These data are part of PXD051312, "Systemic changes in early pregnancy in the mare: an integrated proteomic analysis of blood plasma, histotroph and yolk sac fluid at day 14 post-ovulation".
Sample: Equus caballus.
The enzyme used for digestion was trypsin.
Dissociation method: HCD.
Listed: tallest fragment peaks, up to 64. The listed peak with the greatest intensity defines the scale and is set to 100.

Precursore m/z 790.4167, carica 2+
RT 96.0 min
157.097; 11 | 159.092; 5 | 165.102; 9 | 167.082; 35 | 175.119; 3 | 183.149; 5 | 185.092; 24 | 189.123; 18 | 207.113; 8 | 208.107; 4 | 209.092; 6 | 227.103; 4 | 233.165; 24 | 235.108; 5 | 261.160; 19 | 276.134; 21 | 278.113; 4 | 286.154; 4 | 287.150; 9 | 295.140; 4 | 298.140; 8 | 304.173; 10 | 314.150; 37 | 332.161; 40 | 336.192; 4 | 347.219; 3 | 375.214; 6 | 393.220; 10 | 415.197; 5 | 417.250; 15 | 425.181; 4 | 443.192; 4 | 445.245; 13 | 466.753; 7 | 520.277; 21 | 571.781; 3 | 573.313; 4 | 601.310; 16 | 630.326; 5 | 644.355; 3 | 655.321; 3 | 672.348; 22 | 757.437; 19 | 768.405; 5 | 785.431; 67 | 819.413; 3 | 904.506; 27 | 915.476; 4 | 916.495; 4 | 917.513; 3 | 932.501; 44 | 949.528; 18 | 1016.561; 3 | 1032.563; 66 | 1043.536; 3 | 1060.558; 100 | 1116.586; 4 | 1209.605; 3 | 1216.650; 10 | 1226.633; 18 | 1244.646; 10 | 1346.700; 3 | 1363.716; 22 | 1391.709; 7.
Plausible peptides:
* FRAPEALFQPSFLG: 99%
Mods: none; Theoretical neutral mass: 1578.8195 Da; Precursor error: -0.4 ppm; Share of listed intensity explained: 87%; Cleavages seen: 8 of 13; Observed mass: 1578.819 Da; Peptide ends: one end was not made by the enzyme
Peak annotations: {"157.097": "int PS-CO", "167.082": "int PS-H2O", "185.092": "int PS", "189.123": "y2", "207.113": "int SF-CO", "209.092": "int PE-H2O", "227.103": "int PE", "233.165": "int LF-CO", "235.108": "int SF", "261.160": "int LF", "276.134": "int FQ", "287.150": "b2-NH3", "298.140": "int APE", "314.150": "int PSF-H2O", "332.161": "int PSF", "336.192": "y3", "347.219": "a3", "375.214": "b3", "393.220": "b7^2", "445.245": "int PSFL", "466.753": "b8^2", "520.277": "y5", "573.313": "a5", "601.310": "b5", "630.326": "y6-H2O", "644.355": "a6", "655.321": "b6-NH3", "672.348": "b6", "757.437": "a7", "768.405": "b7-NH3", "785.431": "b7", "904.506": "a8", "915.476": "b8-NH3", "932.501": "b8", "1032.563": "a9", "1043.536": "b9-NH3", "1060.558": "b9", "1216.650": "a11", "1226.633": "b11-H2O", "1244.646": "b11", "1363.716": "a12", "1391.709": "b12"}